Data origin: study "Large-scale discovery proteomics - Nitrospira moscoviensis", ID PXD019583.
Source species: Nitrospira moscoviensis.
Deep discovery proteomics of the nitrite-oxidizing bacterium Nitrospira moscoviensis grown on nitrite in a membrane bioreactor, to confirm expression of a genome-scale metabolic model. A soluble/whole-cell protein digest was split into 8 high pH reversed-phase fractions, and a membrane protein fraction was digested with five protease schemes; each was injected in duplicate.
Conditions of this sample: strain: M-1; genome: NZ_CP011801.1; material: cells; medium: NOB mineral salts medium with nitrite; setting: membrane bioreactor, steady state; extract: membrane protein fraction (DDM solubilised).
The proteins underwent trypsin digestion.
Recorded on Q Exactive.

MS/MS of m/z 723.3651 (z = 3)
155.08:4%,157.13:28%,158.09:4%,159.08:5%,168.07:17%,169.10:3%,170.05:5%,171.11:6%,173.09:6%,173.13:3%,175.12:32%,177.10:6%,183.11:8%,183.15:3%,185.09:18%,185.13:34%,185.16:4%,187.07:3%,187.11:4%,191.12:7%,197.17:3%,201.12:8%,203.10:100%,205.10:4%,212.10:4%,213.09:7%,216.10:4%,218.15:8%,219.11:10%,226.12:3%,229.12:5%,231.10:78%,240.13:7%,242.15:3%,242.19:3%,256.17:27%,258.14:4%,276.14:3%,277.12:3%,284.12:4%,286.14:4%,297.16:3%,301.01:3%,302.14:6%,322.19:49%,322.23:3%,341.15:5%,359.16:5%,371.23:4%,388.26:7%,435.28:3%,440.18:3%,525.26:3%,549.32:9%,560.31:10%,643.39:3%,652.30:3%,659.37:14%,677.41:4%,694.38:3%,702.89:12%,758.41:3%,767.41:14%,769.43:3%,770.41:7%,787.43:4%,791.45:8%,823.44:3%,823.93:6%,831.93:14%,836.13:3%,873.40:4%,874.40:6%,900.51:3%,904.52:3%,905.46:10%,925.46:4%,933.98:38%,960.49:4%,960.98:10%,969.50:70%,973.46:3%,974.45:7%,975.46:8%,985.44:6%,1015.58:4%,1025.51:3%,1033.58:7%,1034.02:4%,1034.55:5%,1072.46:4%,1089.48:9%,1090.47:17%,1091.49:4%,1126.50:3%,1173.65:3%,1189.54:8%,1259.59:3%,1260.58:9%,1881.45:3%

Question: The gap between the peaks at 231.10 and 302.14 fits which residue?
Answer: The residue mass of alanine (A) is 71.04, which matches the gap of 71.04.

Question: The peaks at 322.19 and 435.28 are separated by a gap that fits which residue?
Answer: Observed difference: 113.09. Matching residue: leucine or isoleucine (L/I). Residue mass: 113.08.

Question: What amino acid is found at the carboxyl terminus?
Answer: R = arginine.

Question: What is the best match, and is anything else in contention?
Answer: TEAGFEESQREINKNLFR
Chance of being right: 99%
Lower-ranked matches: none

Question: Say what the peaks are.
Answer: y1-NH3 at 158.09; y1 at 175.12; int. GF-CO at 177.10; a2 at 203.10; int. GF at 205.10; b2-H2O at 213.09; int. SQ at 216.10; b2 at 231.10; int. AGF at 276.14; int. FE at 277.12; b3-H2O at 284.12; b3 at 302.14; y2 at 322.19; b4-H2O at 341.15; y3 at 435.28; y4 at 549.32; y10²⁺ at 659.37; y5 at 677.41; y11-NH3²⁺ at 694.38; y11²⁺ at 702.89; y12-H2O²⁺ at 758.41; y12²⁺ at 767.41; y6 at 791.45; y13²⁺ at 831.93; y14²⁺ at 905.46; y15-NH3²⁺ at 925.46; y15²⁺ at 933.98; y16-H2O²⁺ at 960.49; y16-NH3²⁺ at 960.98; y16²⁺ at 969.50; y17-NH3²⁺ at 1025.51; y8 at 1033.58; y17²⁺ at 1034.02

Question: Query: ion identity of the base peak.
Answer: That peak, m/z 203.10, is a2: the first 2 residues (TE), charge 1+, minus CO.